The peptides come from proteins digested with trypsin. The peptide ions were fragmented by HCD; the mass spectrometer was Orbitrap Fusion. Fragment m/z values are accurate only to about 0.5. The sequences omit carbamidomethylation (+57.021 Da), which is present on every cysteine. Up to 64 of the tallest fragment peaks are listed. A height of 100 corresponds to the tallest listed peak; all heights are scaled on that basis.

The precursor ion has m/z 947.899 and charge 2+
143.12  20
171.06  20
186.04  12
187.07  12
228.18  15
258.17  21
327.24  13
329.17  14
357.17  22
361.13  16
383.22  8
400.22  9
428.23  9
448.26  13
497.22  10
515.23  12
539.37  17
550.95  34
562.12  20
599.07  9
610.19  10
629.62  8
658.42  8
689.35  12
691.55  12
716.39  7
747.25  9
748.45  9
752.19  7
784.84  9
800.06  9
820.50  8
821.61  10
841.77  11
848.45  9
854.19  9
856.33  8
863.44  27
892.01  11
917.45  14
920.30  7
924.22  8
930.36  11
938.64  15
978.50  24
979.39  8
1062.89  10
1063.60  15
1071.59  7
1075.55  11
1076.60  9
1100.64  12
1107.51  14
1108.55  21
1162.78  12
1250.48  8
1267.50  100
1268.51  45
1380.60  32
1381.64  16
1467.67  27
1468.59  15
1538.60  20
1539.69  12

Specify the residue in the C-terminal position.
Arginine (R).

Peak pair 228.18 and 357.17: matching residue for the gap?
Observed difference: 128.99. Matching residue: glutamate (E). Residue mass: 129.04.

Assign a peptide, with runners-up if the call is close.
AVGEASICEDDWNSGER
Certainty: almost certain
Other candidates: none in contention

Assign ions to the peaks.
361.13 [y3] | 448.26 [y4] | 863.44 [y7] | 978.50 [y8] | 1107.51 [y9] | 1267.50 [y10] | 1380.60 [y11] | 1467.67 [y12] | 1538.60 [y13] | 171.06 [b2] | 228.18 [b3] | 357.17 [b4] | 428.23 [b5] | 515.23 [b6] | 917.45 [b9] | 1250.48 [y10-NH3] | 497.22 [b6-H2O] | 143.12 [a2] | 329.17 [a4] | 400.22 [a5] | 979.39 [y8 M+1] | 1268.51 [y10 M+1] | 1381.64 [y11 M+1] | 1468.59 [y12 M+1] | 1539.69 [y13 M+1]

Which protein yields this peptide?
Immunoglobulin heavy constant mu (IGHM, P01871), residues 284 to 300.

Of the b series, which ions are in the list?
b2, b3, b4, b5, b6 and b9.